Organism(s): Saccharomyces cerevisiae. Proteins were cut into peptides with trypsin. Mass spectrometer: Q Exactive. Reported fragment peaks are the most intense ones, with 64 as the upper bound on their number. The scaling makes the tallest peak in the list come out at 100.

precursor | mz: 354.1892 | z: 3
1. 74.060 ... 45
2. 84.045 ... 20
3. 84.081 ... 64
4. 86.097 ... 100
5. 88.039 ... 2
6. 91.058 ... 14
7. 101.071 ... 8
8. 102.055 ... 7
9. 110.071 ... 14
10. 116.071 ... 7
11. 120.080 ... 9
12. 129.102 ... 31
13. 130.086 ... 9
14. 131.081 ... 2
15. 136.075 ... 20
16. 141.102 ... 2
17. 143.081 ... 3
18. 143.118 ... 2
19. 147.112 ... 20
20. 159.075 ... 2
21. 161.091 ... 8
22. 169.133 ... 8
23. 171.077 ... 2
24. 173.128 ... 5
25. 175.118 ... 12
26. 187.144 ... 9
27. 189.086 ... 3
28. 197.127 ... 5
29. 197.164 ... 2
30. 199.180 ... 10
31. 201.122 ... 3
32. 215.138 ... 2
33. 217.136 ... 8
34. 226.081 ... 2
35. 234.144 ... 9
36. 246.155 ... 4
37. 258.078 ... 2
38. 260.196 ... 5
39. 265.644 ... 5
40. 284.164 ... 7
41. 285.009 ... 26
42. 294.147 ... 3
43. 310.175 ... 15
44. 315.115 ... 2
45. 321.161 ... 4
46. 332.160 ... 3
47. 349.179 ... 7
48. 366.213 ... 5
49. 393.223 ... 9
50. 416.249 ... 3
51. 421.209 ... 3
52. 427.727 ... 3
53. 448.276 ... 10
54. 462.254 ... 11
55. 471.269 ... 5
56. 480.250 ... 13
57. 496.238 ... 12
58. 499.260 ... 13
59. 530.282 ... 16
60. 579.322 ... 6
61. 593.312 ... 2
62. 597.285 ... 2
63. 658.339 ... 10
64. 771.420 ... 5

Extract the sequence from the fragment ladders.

Precursor (3+) at m/z 354.1892: neutral mass 1059.546 Da.

For the y series, read from the C-terminus and start from water plus a proton (19.018):
y1 175.118: +156.100 = R
y2 246.155: +71.037 = A
y3 393.223: +147.068 = F
y4 530.282: +137.059 = H
y5 658.339: +128.057 = Q
y6 771.420: +113.081 = L/I
Final y -> MH+: 289.13 = a stretch that the mass alone does not identify

These steps get as far as <289.13>LQHFAR, leaving the gaps open. L is written for L/I.

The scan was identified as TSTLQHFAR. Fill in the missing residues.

289.13: TST, 289.127 by calculation
Calculated mass 1059.546 Da; observed 1059.546 Da.

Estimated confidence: confident
Assigned peaks:
y1: 175.118
y2: 246.155
y3: 393.223
y4: 530.282
y4^2: 265.644
y5: 658.339
y6: 771.420
y8^2: 480.250
b2: 189.086
y5-NH3^2: 321.161
b2-H2O: 171.077
a1: 74.060
a2: 161.091
Imm-Q-NH3: 84.045
Imm-L/I: 86.097
Imm-Q: 101.071
Imm-H: 110.071
Imm-F: 120.080